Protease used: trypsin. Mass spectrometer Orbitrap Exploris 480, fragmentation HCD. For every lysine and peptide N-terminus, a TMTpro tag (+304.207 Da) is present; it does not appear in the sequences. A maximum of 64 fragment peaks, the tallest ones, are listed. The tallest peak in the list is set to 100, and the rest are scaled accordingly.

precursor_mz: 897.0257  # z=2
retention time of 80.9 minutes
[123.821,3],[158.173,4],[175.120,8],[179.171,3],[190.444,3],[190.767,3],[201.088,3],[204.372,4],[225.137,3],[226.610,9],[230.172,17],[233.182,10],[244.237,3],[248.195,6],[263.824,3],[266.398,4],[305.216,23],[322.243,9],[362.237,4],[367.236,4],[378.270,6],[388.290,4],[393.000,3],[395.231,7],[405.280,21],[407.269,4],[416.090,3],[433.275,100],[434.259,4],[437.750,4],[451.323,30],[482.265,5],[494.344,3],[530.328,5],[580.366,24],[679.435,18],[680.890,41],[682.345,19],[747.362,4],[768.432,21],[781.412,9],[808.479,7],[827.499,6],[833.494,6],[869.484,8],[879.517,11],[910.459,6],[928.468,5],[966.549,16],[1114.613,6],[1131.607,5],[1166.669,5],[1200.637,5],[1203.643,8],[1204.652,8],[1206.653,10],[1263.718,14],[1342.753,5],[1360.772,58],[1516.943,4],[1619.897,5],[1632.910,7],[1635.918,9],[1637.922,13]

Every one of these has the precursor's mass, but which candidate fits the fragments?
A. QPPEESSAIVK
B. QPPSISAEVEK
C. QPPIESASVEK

Which one? B, QPPSISAEVEK.

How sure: very high, 99%
Fragment ions:
mz,ion
201.088,internal AE
305.216,whole tag
395.231,internal PPSI
405.280,a1
433.275,b1
451.323,y1
482.265,internal PPSIS
530.328,b2
580.366,y2
679.435,y3
680.890,y10^2
808.479,y4
827.499,b5
879.517,y5
966.549,y6
1114.613,b8
1166.669,y8
1263.718,y9
1342.753,y10-H2O
1360.772,y10